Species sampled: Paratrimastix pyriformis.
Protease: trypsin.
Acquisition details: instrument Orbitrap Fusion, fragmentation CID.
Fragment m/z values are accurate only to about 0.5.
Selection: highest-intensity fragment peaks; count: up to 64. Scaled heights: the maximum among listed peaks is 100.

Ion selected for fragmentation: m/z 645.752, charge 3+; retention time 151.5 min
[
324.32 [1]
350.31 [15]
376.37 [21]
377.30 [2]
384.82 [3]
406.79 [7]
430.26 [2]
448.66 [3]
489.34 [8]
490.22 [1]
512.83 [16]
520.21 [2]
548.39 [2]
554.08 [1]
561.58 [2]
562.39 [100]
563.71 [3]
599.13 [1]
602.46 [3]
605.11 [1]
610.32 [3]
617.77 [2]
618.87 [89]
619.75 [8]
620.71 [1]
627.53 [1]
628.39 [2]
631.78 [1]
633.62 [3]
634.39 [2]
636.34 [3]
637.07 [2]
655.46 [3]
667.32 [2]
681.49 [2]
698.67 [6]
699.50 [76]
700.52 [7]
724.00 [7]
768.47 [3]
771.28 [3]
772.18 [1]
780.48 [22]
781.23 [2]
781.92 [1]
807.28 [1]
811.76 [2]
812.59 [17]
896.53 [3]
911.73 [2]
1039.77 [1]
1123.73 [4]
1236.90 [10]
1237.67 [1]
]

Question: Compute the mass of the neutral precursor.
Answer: M = (m/z − 1.00728) × 3 = 1934.234 Da.

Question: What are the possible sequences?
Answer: [+229.1629]-SLPQIQQVLPLLK[+229.1629] (confidence 0.99)

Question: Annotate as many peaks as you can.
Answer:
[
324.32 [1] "unknown"
350.31 [15] "y4^2"
376.37 [21] "y1"
377.30 [2] "y1+i"
384.82 [3] "unknown"
406.79 [7] "y5^2"
430.26 [2] "b2"
448.66 [3] "unknown"
489.34 [8] "y2"
490.22 [1] "y2+i"
512.83 [16] "b7^2"
520.21 [2] "unknown"
548.39 [2] "unknown"
554.08 [1] "unknown"
561.58 [2] "unknown"
562.39 [100] "b8^2"
563.71 [3] "unknown"
599.13 [1] "unknown"
602.46 [3] "y3"
605.11 [1] "unknown"
610.32 [3] "unknown"
617.77 [2] "unknown"
618.87 [89] "b9^2"
619.75 [8] "unknown"
620.71 [1] "unknown"
627.53 [1] "unknown"
628.39 [2] "unknown"
631.78 [1] "unknown"
633.62 [3] "unknown"
634.39 [2] "unknown"
636.34 [3] "unknown"
637.07 [2] "unknown"
655.46 [3] "b4"
667.32 [2] "unknown"
681.49 [2] "y4-H2O"
698.67 [6] "unknown"
699.50 [76] "y4"
700.52 [7] "y4+i"
724.00 [7] "b11^2"
768.47 [3] "b5"
771.28 [3] "unknown"
772.18 [1] "unknown"
780.48 [22] "b12^2"
781.23 [2] "unknown"
781.92 [1] "unknown"
807.28 [1] "unknown"
811.76 [2] "unknown"
812.59 [17] "y5"
896.53 [3] "b6"
911.73 [2] "y6"
1039.77 [1] "unknown"
1123.73 [4] "b8"
1236.90 [10] "b9"
1237.67 [1] "unknown"
]